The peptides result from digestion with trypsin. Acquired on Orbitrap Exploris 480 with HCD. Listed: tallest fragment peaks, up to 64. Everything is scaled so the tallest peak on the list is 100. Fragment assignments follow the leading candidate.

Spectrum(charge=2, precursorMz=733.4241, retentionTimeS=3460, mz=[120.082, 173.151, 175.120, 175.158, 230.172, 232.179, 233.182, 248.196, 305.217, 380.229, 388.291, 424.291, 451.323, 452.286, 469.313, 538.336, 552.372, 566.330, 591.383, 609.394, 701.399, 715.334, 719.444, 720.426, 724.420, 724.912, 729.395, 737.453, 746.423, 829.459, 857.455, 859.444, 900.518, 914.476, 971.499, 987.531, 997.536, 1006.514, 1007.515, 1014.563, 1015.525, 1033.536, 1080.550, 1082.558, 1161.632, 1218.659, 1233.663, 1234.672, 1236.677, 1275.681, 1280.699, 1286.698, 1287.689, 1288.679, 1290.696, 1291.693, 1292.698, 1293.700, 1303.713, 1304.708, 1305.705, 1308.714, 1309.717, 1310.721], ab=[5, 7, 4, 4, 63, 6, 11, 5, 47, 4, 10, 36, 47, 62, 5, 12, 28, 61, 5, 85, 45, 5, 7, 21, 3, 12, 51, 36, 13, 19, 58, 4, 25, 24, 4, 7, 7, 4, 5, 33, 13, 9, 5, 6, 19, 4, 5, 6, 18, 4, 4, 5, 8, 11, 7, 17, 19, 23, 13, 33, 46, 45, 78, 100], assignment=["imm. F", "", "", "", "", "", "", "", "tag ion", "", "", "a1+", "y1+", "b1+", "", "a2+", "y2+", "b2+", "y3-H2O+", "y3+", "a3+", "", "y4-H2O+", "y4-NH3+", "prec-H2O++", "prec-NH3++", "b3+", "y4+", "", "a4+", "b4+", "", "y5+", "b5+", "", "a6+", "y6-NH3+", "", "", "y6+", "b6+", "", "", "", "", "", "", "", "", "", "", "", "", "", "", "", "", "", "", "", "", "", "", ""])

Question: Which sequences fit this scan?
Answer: (+304.21)-FNYQGTK(+304.21)
Est. probability: 99%
Could also be: -